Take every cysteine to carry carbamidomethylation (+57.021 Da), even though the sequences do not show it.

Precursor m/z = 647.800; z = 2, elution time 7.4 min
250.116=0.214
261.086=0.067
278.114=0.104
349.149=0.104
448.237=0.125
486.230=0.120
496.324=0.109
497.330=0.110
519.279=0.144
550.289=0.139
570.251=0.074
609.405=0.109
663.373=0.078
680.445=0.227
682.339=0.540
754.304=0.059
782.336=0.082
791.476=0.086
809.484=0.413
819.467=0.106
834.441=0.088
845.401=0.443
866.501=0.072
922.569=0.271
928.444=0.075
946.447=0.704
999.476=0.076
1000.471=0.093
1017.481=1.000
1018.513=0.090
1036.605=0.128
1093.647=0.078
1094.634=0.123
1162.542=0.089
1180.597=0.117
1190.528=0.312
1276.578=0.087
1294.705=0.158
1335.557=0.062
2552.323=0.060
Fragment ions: y4 = 448.237; y5 = 519.279; y6 = 682.339; y7 = 845.401; y8 = 946.447; y9 = 1017.481; b2 = 278.114; b3 = 349.149; y8-H2O = 928.444; y9-H2O = 999.476; y9-NH3 = 1000.471; y10-H2O = 1162.542; b2-NH3 = 261.086; a2 = 250.116
Matches: {"NYATYYADSVK": "99%"}
Theoretical neutral mass: 1293.5877 Da; Explained intensity: 53%; Neutral mass: 1293.585 Da; Specificity: one end was not made by the enzyme; Order not shown by the fragments: N1-Y2, D8-K11

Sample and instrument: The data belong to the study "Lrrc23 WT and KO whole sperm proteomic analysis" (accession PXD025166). The sample comes from Mus musculus. Sperm lysed in 6 M urea, methanol-chloroform precipitation, Rapigest, DTT reduction, iodoacetamide alkylation, in-solution trypsin digestion, C18 tip cleanup; nanoLC C18 18-min gradient on timsTOF Pro, positive mode. Protein cleavage by trypsin. The instrument was timsTOF Pro.